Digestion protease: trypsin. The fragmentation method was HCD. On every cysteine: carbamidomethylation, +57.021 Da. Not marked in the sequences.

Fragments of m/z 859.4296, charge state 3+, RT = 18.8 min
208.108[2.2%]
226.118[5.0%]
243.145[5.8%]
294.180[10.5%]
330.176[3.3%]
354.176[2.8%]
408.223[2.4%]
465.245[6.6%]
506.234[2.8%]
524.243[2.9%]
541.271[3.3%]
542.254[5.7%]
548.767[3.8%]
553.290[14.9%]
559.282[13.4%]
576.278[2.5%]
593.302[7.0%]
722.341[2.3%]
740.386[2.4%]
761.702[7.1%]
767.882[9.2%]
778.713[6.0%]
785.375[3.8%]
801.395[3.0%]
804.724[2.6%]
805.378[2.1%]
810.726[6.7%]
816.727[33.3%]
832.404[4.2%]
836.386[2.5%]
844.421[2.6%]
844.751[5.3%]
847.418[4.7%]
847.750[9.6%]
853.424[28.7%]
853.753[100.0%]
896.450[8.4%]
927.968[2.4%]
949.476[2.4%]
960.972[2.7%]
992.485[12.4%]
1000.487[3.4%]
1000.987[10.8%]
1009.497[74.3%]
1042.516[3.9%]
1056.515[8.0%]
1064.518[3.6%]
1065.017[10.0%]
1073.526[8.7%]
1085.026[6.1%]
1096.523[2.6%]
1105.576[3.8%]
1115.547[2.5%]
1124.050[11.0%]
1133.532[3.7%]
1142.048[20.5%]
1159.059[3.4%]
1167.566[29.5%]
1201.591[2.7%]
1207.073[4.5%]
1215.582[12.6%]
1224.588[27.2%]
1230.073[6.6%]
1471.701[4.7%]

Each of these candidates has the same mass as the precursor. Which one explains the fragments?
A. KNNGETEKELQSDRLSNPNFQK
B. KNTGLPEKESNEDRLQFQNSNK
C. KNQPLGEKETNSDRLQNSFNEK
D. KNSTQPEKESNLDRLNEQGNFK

Answer: D, KNSTQPEKESNLDRLNEQGNFK. b and y ions matched in the spectrum: 4 for A, 5 for B, 4 for C and 30 for D.

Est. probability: 99%
Explained peaks: precursor-NH3³⁺ at 853.753; y17²⁺ at 1009.497; y21³⁺ at 816.727; y20²⁺ at 1167.566; precursor-H2O³⁺ at 853.424; y21²⁺ at 1224.588; b20²⁺ at 1142.048; y9²⁺ at 553.290; b5 at 559.282; b21²⁺ at 1215.582; b17²⁺ at 992.485; y19²⁺ at 1124.050; y17-NH3²⁺ at 1000.987; y2 at 294.180; y18-NH3²⁺ at 1065.017; y13²⁺ at 767.882; y18²⁺ at 1073.526; y15²⁺ at 896.450; b18²⁺ at 1056.515; y5 at 593.302; y4 at 465.245; b19²⁺ at 1085.026; y20³⁺ at 778.713; b2 at 243.145; b5-NH3 at 542.254; b2-NH3 at 226.118; b13 at 1471.701; b21-NH3²⁺ at 1207.073; y14²⁺ at 832.404; b9 at 1042.516; y9 at 1105.576; b7 at 785.375; b20-NH3²⁺ at 1133.532; y18-H2O²⁺ at 1064.518; y20-NH3²⁺ at 1159.059; y17-H2O²⁺ at 1000.487; b5-H2O at 541.271; b3 at 330.176; y16²⁺ at 960.972; y7 at 836.386; y5-NH3 at 576.278; y19-NH3²⁺ at 1115.547; b16²⁺ at 927.968; y3 at 408.223; y8 at 949.476; y6 at 722.341